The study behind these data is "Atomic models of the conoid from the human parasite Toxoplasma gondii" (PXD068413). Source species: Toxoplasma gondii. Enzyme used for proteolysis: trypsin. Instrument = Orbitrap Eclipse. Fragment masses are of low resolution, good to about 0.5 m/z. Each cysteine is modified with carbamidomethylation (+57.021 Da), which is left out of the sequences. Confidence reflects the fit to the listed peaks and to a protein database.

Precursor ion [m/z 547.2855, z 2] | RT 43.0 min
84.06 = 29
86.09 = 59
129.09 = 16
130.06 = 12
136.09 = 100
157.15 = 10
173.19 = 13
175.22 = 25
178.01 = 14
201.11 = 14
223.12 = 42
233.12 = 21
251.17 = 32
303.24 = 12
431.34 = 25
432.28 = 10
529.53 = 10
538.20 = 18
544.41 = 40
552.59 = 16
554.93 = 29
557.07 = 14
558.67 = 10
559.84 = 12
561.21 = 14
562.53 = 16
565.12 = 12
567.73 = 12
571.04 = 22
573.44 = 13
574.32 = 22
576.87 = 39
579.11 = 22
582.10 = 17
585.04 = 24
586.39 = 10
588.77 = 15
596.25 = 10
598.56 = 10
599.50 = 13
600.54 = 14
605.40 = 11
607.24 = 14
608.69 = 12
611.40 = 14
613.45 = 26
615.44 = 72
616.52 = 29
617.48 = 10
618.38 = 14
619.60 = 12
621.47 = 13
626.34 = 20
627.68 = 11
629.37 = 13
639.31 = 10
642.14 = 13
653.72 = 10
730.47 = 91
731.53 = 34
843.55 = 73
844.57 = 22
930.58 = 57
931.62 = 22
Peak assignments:
| m/z | ion |
|---|---|
| 86.09 | immonium L/I |
| 157.15 | y1-H2O |
| 175.22 | y1 |
| 223.12 | a2 |
| 233.12 | b2-H2O |
| 251.17 | b2 |
| 303.24 | y2 |
| 431.34 | y3 |
| 432.28 | y3 M+1 |
| 538.20 | precursor-H2O²⁺ |
| 544.41 | y4 |
| 615.44 | y5 |
| 616.52 | y5 M+1 |
| 730.47 | y6 |
| 731.53 | y6 M+1 |
| 843.55 | y7 |
| 844.57 | y7 M+1 |
| 930.58 | y8 |
| 931.62 | y8 M+1 |
Best match: YSLDALQQR (confidence 0.99)
Elemental formula: C47H76N14O16; Error: +0.1 ppm; Bond coverage: 8 of 8; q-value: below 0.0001; Species: Toxoplasma gondii; Residues the ladder does not order: none